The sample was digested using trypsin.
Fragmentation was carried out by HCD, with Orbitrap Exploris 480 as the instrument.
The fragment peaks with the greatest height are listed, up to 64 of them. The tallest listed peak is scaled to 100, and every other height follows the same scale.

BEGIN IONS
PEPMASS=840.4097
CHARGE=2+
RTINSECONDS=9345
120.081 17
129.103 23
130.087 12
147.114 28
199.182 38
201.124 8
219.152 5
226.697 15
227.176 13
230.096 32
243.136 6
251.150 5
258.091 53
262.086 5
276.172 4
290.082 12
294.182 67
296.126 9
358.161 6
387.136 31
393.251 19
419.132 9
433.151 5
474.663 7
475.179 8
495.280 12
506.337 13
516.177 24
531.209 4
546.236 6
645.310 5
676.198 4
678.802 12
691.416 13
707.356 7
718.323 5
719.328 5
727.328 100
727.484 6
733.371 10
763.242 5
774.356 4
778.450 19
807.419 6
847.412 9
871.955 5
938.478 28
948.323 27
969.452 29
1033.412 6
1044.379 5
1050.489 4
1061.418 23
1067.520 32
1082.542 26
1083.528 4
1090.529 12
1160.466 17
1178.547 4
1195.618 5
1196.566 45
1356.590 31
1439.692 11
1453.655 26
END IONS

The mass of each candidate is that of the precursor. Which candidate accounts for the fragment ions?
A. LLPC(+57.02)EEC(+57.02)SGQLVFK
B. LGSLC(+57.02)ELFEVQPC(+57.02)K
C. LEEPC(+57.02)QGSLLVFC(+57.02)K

A, i.e. LLPC(+57.02)EEC(+57.02)SGQLVFK.

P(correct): 99%
What each peak is: imm. F 120.081, y1-H2O 129.103, y1-NH3 130.087, y1 147.114, a2 199.182, b2 227.176, int. PC(+57.02)-CO 230.096, int. PC(+57.02) 258.091, int. C(+57.02)E-CO 262.086, y2-H2O 276.172, int. C(+57.02)E 290.082, y2 294.182, int. PC(+57.02)E 387.136, y3 393.251, int. C(+57.02)SGQ 433.151, y4 506.337, int. PC(+57.02)EE 516.177, y11 2+ 678.802, y6 691.416, y12-H2O 2+ 718.323, y12 2+ 727.328, int. PC(+57.02)EEC(+57.02)S 763.242, y7 778.450, y8 938.478, y9-NH3 1050.489, y9 1067.520, y10-H2O 1178.547, y10 1196.566, y11 1356.590, y12 1453.655